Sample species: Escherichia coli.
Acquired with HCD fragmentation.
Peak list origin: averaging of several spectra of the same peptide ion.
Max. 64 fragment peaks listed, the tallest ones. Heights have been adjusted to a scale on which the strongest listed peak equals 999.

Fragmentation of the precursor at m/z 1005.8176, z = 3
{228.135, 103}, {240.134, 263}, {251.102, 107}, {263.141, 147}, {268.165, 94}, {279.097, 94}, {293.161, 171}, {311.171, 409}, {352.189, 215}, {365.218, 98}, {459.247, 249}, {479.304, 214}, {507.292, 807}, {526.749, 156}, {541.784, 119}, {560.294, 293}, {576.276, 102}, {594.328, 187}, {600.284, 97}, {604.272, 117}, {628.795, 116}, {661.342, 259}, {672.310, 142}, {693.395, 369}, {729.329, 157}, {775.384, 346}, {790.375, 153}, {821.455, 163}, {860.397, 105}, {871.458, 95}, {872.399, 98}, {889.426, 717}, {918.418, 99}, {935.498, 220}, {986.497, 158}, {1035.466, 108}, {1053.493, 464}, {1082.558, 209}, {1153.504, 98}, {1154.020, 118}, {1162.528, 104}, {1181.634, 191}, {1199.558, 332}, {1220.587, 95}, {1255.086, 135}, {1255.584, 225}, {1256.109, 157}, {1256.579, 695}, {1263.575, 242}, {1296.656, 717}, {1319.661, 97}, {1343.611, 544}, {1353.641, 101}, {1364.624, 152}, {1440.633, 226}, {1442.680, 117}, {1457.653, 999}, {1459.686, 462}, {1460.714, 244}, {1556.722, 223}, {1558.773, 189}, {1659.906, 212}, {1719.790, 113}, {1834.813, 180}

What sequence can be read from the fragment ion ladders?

Neutral mass 3014.431 Da (precursor m/z 1005.8176, 3+).

From the C-terminus, the y series, with water plus one proton (19.018) as its origin:
y(n) 459.247: +440.229 = a gap, not read here
y(n) 560.294: +101.047 = T
y(n) 661.342: +101.048 = T
y(n) 775.384: +114.042 = N
y(n) 889.426: +114.042 = N
y(n) 1199.558: +310.132 = a mass that would fit F + Y
y(n) 1256.579: +57.021 = G
y(n) 1343.611: +87.032 = S
y(n) 1457.653: +114.042 = N
y(n) 1556.722: +99.069 = V
y(n) 1719.790: +163.068 = Y
y(n) 1834.813: +115.023 = D
MH+ minus the last y ion: 1180.63 = a gap, not read here

From the N-terminus, the b series, with one proton (1.007) as its origin:
b(n) 240.134: +239.127 = a gap, not read here
b(n) 311.171: +71.037 = A
b(n) 507.292: +196.121 = a mass that would fit P + V
b(n) 594.328: +87.036 = S
b(n) 693.395: +99.067 = V
b(n) 821.455: +128.060 = Q
b(n) 935.498: +114.043 = N
b(n) 1082.558: +147.060 = F
b(n) 1181.634: +99.076 = V
b(n) 1296.656: +115.022 = D

Sequence with mass gaps: {239.127}A{196.121}SVQNFVDYVNSG{310.132}NNTT{440.229}.

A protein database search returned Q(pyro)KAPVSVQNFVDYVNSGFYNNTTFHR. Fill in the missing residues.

Q(pyro)K accounts for the 239.127 gap (calc. 239.127).
PV accounts for the 196.121 gap (calc. 196.121).
FY accounts for the 310.132 gap (calc. 310.132).
FHR accounts for the 440.229 gap (calc. 440.228).
The whole peptide comes to 3014.431 Da, against 3014.431 measured.

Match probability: 99%
Ions assigned:
ion	m/z
internal VQ	228.135
b2	240.134
internal DY-28	251.102
internal YV	263.141
internal APV	268.165
internal DY	279.097
b3-18	293.161
b3	311.171
y3	459.247
a5	479.304
b5	507.292
y8^2	526.749
b10^2	541.784
y4	560.294
b6	594.328
y9^2	600.284
y10^2	628.795
y5	661.342
y11^2	672.310
b7	693.395
y12^2	729.329
y6	775.384
b8	821.455
y14^2	860.397
y7-17	872.399
y7	889.426
b9	935.498
y8-17	1035.466
b10	1082.558
b11	1181.634
y9	1199.558
y21^2	1255.086
y21^2+i	1255.584
y10	1256.579
b12	1296.656
y11	1343.611
y12-17	1440.633
y12	1457.653
y13	1556.722
y14	1719.790
y15	1834.813